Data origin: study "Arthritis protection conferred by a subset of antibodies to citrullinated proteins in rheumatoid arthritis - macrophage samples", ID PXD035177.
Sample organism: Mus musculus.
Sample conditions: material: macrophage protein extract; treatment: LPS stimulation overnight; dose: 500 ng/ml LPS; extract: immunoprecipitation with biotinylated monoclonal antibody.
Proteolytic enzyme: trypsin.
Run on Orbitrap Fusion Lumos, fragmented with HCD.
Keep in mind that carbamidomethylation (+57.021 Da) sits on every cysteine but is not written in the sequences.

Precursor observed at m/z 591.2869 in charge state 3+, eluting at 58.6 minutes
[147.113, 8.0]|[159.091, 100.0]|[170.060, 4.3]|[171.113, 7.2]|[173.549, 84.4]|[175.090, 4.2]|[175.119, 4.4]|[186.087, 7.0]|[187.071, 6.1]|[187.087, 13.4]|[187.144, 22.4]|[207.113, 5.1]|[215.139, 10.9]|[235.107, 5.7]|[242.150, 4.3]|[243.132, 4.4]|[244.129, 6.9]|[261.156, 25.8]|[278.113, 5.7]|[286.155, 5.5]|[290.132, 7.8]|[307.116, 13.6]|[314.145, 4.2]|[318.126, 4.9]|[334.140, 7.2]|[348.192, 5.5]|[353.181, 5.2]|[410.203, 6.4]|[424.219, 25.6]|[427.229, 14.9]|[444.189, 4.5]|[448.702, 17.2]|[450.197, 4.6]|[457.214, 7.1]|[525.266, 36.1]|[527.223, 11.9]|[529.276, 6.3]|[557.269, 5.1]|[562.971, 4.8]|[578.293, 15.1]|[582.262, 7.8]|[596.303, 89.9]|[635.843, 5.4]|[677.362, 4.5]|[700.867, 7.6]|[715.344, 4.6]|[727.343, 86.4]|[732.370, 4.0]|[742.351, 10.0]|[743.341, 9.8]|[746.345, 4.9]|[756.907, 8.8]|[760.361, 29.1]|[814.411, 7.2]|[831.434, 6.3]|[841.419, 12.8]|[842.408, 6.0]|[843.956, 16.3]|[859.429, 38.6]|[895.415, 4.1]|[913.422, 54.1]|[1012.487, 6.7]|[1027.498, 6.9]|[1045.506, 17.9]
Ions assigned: y1 at 147.113; y2 at 261.156; y3 at 424.219; y4 at 525.266; y5 at 596.303; y6 at 727.343; y7 at 913.422; y7(2+) at 457.214; y8 at 1012.487; b2 at 171.113; b3 at 242.150; b5 at 427.229; b8 at 760.361; b9 at 859.429; b10 at 1045.506; y2-NH3 at 244.129; y5-H2O at 578.293; y7-H2O at 895.415; y7-NH3(2+) at 448.702; b5-NH3 at 410.203; b6-NH3 at 557.269; b8-H2O at 742.351; b8-NH3 at 743.341; b9-H2O at 841.419; b9-NH3 at 842.408; b10-H2O at 1027.498; a8 at 732.370; a9 at 831.434; internal GQ at 186.087; internal GE at 187.071; internal YN at 278.113; internal VW at 286.155; internal WM-CO at 290.132; internal GAGQ at 314.145; internal WM at 318.126; internal FGE at 334.140; internal ATYN at 450.197; imm. W at 159.091
Peptide: LGAGQFGEVWMATYNK (firm)
PTMs: none | Formula: C81H118N20O23S | Error: -0.6 ppm | Intensity explained: 72% | Bond coverage: 11 of 15 | From protein: Tyrosine-protein kinase HCK (Hck, P08103) | Observed mass: 1770.839 Da | Residues whose order the peaks leave open: L1-G2, G4-Q5, F6-E8